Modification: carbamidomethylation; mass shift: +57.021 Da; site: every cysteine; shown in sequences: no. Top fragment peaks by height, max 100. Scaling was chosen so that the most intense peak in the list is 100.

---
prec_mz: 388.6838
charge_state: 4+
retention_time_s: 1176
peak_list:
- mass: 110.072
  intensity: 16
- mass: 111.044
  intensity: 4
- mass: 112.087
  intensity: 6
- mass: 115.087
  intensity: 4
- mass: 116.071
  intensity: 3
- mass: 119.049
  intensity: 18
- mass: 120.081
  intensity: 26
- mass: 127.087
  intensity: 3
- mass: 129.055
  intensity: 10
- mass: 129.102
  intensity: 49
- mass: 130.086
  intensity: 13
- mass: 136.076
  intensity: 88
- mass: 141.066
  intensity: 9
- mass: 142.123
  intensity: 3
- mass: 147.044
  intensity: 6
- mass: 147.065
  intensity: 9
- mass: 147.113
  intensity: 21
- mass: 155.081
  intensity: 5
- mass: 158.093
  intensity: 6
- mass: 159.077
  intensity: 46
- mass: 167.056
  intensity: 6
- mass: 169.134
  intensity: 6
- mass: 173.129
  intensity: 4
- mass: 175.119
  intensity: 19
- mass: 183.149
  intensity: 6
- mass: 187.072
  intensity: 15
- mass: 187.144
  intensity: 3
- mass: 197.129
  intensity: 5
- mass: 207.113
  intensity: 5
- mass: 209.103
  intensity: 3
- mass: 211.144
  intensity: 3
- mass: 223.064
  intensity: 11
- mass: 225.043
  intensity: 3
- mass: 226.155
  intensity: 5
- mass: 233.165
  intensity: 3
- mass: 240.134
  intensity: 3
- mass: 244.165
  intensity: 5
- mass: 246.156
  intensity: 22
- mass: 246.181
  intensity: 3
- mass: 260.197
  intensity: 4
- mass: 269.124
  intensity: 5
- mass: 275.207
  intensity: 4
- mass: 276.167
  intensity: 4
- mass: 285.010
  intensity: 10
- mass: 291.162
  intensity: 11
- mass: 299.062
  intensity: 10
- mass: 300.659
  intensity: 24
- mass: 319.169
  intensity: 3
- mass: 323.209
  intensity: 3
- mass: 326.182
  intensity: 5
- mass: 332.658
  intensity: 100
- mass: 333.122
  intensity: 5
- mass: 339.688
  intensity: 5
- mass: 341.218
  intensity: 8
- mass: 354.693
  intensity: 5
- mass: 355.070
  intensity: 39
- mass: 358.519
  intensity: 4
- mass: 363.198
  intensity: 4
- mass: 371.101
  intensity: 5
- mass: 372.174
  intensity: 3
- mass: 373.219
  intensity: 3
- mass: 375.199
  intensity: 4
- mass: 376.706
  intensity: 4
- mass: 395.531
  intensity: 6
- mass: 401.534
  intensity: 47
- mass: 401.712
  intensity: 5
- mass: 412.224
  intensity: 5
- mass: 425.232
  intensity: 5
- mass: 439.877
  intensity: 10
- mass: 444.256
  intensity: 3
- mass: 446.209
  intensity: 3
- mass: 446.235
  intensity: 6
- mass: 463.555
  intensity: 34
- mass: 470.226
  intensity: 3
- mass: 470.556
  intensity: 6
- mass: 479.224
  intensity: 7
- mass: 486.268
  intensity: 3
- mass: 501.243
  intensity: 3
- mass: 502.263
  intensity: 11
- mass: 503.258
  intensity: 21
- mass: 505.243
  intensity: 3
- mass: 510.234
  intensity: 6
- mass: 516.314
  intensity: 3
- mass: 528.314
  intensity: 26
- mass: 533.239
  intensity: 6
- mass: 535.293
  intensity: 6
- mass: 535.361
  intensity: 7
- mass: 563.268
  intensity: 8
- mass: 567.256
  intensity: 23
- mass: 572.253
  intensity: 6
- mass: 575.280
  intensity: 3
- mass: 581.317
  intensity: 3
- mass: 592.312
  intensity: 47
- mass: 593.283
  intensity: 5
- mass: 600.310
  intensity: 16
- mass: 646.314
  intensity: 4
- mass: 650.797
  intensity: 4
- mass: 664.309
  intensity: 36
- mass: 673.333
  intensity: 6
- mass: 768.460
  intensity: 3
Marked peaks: 175.119 [y1 +R]; 246.156 [y2 +A]; 375.199 [y3 +E]; 446.235 [y4 +A]; 575.280 [y5 +E]; 646.314 [y6 +A]; 401.712 [y7 2+ +R]; 358.519 [y9 3+ +RD]; 401.534 [y10 3+ +E]; 439.877 [y11 3+ +D]; 463.555 [y12 3+ +A]; 158.093 [y1-NH3]; 593.283 [y10-NH3 2+]; 650.797 [y11-NH3 2+]; 207.113 [a2]; 112.087 [Imm-R-NH3]; 136.076 [Imm-Y]
Matches:
1) YADERDRAEAEAR, 0.99
Calculated mass: 1550.7073 Da
Share of listed intensity explained: 24%
Bonds covered: 11 of 12
Measured neutral mass: 1550.706 Da

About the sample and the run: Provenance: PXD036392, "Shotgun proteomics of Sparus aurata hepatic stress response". Sample origin: Sparus aurata. Recorded for this sample: material: liver; trial: overcrowding; time: 54 days. Protease: trypsin. The spectra were recorded on Q Exactive.